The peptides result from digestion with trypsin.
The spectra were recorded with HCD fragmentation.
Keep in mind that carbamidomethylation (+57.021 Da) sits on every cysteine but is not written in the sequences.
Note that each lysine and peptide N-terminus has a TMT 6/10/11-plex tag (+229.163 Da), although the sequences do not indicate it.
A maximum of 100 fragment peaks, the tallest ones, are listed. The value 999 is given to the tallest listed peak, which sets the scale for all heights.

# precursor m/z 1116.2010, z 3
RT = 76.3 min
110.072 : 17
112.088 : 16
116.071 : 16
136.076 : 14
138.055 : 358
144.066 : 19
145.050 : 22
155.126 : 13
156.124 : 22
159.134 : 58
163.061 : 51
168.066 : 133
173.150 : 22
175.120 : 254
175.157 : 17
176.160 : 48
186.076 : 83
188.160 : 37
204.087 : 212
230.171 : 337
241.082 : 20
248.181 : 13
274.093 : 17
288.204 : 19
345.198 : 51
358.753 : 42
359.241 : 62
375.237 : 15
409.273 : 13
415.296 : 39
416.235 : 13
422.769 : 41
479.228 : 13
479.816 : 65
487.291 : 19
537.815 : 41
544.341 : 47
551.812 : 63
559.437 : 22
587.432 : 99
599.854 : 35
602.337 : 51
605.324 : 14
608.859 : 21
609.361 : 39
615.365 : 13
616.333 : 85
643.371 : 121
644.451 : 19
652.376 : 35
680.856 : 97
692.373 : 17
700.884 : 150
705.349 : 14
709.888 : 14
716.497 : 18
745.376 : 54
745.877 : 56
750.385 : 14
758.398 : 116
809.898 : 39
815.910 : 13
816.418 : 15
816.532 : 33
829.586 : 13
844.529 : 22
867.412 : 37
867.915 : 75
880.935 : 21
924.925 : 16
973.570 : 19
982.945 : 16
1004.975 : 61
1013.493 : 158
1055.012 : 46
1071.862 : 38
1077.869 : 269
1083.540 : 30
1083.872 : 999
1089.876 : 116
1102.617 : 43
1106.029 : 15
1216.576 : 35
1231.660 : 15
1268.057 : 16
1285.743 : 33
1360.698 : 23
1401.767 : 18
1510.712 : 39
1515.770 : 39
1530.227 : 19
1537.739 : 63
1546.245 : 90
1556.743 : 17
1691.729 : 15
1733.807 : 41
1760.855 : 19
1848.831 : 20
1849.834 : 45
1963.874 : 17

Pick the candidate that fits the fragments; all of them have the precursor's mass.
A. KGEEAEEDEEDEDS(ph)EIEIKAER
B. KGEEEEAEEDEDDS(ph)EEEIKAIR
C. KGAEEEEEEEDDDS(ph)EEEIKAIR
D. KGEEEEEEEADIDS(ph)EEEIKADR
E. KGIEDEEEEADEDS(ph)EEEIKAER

The answer is KGAEEEEEEEDDDS(ph)EEEIKAIR, option C.

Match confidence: 99%
Marked peaks:
ion	m/z
whole tag	230.17
y1+	175.12
y10-H3PO4++	700.88
y9-H3PO4++	643.37
y11-H3PO4++	758.40
b1+	587.43
b8++	680.86
b7++	616.33
b11++ 13C	867.92
y6++	479.82
b21-H3PO4++	1537.74
b6++	551.81
y3+	359.24
b9++ 13C	745.88
b9++	745.38
y7++	544.34
b12+ 13C	1849.83
b6+	1102.62
y4++	358.75
b11+	1733.81
b4++	422.77
y5++	415.30
b10++	809.90
b11++	867.41
y8-H2O++	599.85
a4+	816.53
y9-H3PO4+	1285.74
p-H3PO4+++	1083.54
b8+	1360.70
a1+	559.44
b4+	844.53
y8++	608.86
b12+	1848.83
b5++	487.29
b5+	973.57
y2+	288.20
b2+	644.45
y4+	716.50
b13+	1963.87
b12++	924.93
imm. R-NH3	112.09
b7+	1231.66
y12-H3PO4++ 13C	816.42
y5+	829.59
y12-H3PO4++	815.91